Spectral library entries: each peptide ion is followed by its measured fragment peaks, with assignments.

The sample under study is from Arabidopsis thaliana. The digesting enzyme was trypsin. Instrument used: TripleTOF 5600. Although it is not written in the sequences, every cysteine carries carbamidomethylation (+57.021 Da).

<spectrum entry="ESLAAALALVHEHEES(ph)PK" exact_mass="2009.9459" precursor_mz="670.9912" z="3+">
<data>
  <Peak mz="136.0855" intensity="118"/>
  <Peak mz="173.1331" intensity="118"/>
  <Peak mz="185.1297" intensity="235" assignment="int LA"/>
  <Peak mz="211.1465" intensity="176"/>
  <Peak mz="214.1162" intensity="176" assignment="int AAA"/>
  <Peak mz="215.1297" intensity="118"/>
  <Peak mz="217.0816" intensity="176" assignment="b2"/>
  <Peak mz="226.1470" intensity="118"/>
  <Peak mz="244.1633" intensity="235" assignment="y2"/>
  <Peak mz="256.1681" intensity="488" assignment="int LAA"/>
  <Peak mz="266.1529" intensity="176"/>
  <Peak mz="312.1539" intensity="297" assignment="b3-H2O"/>
  <Peak mz="327.1956" intensity="353"/>
  <Peak mz="330.1549" intensity="118" assignment="b3"/>
  <Peak mz="355.1984" intensity="176"/>
  <Peak mz="359.1644" intensity="118"/>
  <Peak mz="383.1924" intensity="647" assignment="b4-H2O"/>
  <Peak mz="424.2267" intensity="176"/>
  <Peak mz="454.2241" intensity="294" assignment="b5-H2O"/>
  <Peak mz="638.3188" intensity="176" assignment="p-H3PO4^3+"/>
  <Peak mz="664.9881" intensity="353" assignment="p-H2O^3+"/>
  <Peak mz="708.3229" intensity="176" assignment="y6-H3PO4"/>
  <Peak mz="756.8751" intensity="180" assignment="y14-H3PO4^2+"/>
  <Peak mz="770.3686" intensity="1000" assignment="y13^2+"/>
  <Peak mz="792.4047" intensity="121" assignment="y15-H3PO4^2+"/>
  <Peak mz="801.3592" intensity="176"/>
  <Peak mz="805.8798" intensity="415" assignment="y14^2+"/>
  <Peak mz="830.3257" intensity="235"/>
  <Peak mz="841.4205" intensity="415" assignment="y15^2+"/>
  <Peak mz="841.8993" intensity="176"/>
  <Peak mz="974.4329" intensity="470" assignment="y8-H3PO4"/>
  <Peak mz="1072.4060" intensity="235" assignment="y8"/>
  <Peak mz="1073.5022" intensity="353" assignment="y9-H3PO4"/>
  <Peak mz="1186.5436" intensity="239"/>
  <Peak mz="1257.6349" intensity="294" assignment="y11-H3PO4"/>
  <Peak mz="1284.5931" intensity="294" assignment="y10"/>
  <Peak mz="1355.5901" intensity="235"/>
  <Peak mz="1355.5999" intensity="223" assignment="y11"/>
  <Peak mz="1468.6779" intensity="572" assignment="y12"/>
  <Peak mz="2010.9706" intensity="647" assignment="p"/>
</data>
</spectrum>
Confidence in the match: 0.99

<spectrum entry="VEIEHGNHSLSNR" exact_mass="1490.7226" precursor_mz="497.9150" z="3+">
<data>
  <Peak mz="102.0539" intensity="149" assignment="immonium E"/>
  <Peak mz="110.0715" intensity="1000" assignment="immonium H"/>
  <Peak mz="112.0519" intensity="170"/>
  <Peak mz="129.1012" intensity="106"/>
  <Peak mz="136.0628" intensity="459"/>
  <Peak mz="167.0913" intensity="128" assignment="int HG-CO"/>
  <Peak mz="183.1176" intensity="106"/>
  <Peak mz="195.0848" intensity="106" assignment="int HG"/>
  <Peak mz="201.1271" intensity="234" assignment="a2"/>
  <Peak mz="221.1047" intensity="163"/>
  <Peak mz="229.1154" intensity="512" assignment="b2"/>
  <Peak mz="249.1049" intensity="160"/>
  <Peak mz="264.1073" intensity="138"/>
  <Peak mz="267.1076" intensity="128" assignment="int EH"/>
  <Peak mz="291.1194" intensity="202"/>
  <Peak mz="292.1078" intensity="170"/>
  <Peak mz="306.1160" intensity="128"/>
  <Peak mz="376.2138" intensity="172"/>
  <Peak mz="380.1885" intensity="138" assignment="int IEH"/>
  <Peak mz="443.7981" intensity="244"/>
  <Peak mz="489.2691" intensity="108" assignment="y4"/>
  <Peak mz="492.2409" intensity="138" assignment="p-NH3^3+"/>
  <Peak mz="511.2581" intensity="266" assignment="y9^2+"/>
  <Peak mz="511.7454" intensity="192"/>
  <Peak mz="558.2885" intensity="213" assignment="y5-H2O"/>
  <Peak mz="576.2899" intensity="458" assignment="y5"/>
  <Peak mz="577.3102" intensity="140"/>
  <Peak mz="688.3131" intensity="96" assignment="y12-NH3^2+"/>
  <Peak mz="696.8303" intensity="128" assignment="y12^2+"/>
  <Peak mz="697.3563" intensity="96"/>
  <Peak mz="713.3702" intensity="266" assignment="y6"/>
  <Peak mz="777.3231" intensity="64"/>
  <Peak mz="811.3841" intensity="64"/>
  <Peak mz="827.4145" intensity="160" assignment="y7"/>
  <Peak mz="849.3962" intensity="96"/>
  <Peak mz="866.4130" intensity="111" assignment="y8-H2O"/>
  <Peak mz="884.4276" intensity="484" assignment="y8"/>
  <Peak mz="888.4414" intensity="64"/>
  <Peak mz="1246.5889" intensity="96" assignment="y11-NH3"/>
  <Peak mz="1263.6304" intensity="459" assignment="y11"/>
</data>
</spectrum>
Confidence in the match: 0.99

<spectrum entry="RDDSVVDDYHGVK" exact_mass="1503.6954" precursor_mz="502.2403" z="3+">
<data>
  <Peak mz="110.0718" intensity="262" assignment="immonium H"/>
  <Peak mz="112.0526" intensity="116"/>
  <Peak mz="129.1035" intensity="82" assignment="y1-H2O"/>
  <Peak mz="130.0866" intensity="56" assignment="y1-NH3"/>
  <Peak mz="136.0771" intensity="155" assignment="immonium Y"/>
  <Peak mz="147.1155" intensity="69" assignment="y1"/>
  <Peak mz="183.1170" intensity="82"/>
  <Peak mz="227.1140" intensity="95"/>
  <Peak mz="255.1082" intensity="73" assignment="b2-NH3"/>
  <Peak mz="272.1369" intensity="112" assignment="b2"/>
  <Peak mz="276.1448" intensity="73"/>
  <Peak mz="301.1312" intensity="78" assignment="int YH"/>
  <Peak mz="303.2040" intensity="109" assignment="y3"/>
  <Peak mz="315.1772" intensity="108"/>
  <Peak mz="358.1516" intensity="112" assignment="int YHG"/>
  <Peak mz="387.1636" intensity="759" assignment="b3"/>
  <Peak mz="440.2620" intensity="271" assignment="y4"/>
  <Peak mz="446.1989" intensity="95" assignment="a4"/>
  <Peak mz="456.1823" intensity="164" assignment="b4-H2O"/>
  <Peak mz="457.2083" intensity="65"/>
  <Peak mz="474.1973" intensity="729" assignment="b4"/>
  <Peak mz="475.1864" intensity="78"/>
  <Peak mz="484.2342" intensity="81"/>
  <Peak mz="494.2693" intensity="106"/>
  <Peak mz="527.2444" intensity="73"/>
  <Peak mz="531.1859" intensity="89" assignment="int DDYH"/>
  <Peak mz="543.2580" intensity="84"/>
  <Peak mz="545.2719" intensity="379" assignment="a5"/>
  <Peak mz="573.2635" intensity="1000" assignment="b5"/>
  <Peak mz="588.2066" intensity="168"/>
  <Peak mz="603.3196" intensity="125" assignment="y5"/>
  <Peak mz="644.3342" intensity="72" assignment="a6"/>
  <Peak mz="672.3316" intensity="151" assignment="b6"/>
  <Peak mz="687.2597" intensity="126"/>
  <Peak mz="718.3524" intensity="86" assignment="y6"/>
  <Peak mz="786.3530" intensity="178"/>
  <Peak mz="833.3824" intensity="521" assignment="y7"/>
  <Peak mz="902.3850" intensity="168" assignment="b8"/>
  <Peak mz="932.4431" intensity="190" assignment="y8"/>
  <Peak mz="1065.4564" intensity="65" assignment="b9"/>
</data>
</spectrum>
Confidence in the match: 0.99